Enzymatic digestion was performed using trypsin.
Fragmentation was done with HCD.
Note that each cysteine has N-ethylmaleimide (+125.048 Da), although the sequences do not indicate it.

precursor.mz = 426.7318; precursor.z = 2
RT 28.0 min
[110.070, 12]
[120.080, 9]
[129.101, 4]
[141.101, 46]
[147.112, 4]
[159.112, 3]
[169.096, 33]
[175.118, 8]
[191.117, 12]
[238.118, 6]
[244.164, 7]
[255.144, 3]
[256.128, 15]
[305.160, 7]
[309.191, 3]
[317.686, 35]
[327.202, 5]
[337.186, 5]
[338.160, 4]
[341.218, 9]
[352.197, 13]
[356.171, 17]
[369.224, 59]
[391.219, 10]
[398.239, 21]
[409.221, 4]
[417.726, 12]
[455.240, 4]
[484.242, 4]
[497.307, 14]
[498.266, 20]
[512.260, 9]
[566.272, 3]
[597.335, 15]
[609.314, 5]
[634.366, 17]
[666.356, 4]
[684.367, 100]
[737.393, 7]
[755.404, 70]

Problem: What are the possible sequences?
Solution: PASVEPPR
Certainty: 0.99

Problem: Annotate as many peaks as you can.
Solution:
- 141.101: a2
- 169.096: b2
- 175.118: y1
- 238.118: b3-H2O
- 255.144: y2-NH3
- 256.128: b3
- 337.186: b4-H2O
- 352.197: y3-NH3
- 369.224: y3
- 417.726: parent-H2O^2
- 484.242: b5
- 498.266: y4
- 597.335: y5
- 666.356: y6-H2O
- 684.367: y6
- 737.393: y7-H2O
- 755.404: y7

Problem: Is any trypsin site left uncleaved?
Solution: None.

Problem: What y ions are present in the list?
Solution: y1, y3, y4, y5, y6 and y7.

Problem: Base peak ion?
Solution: m/z 684.367 is y6: the last 6 residues (SVEPPR), charge 1+.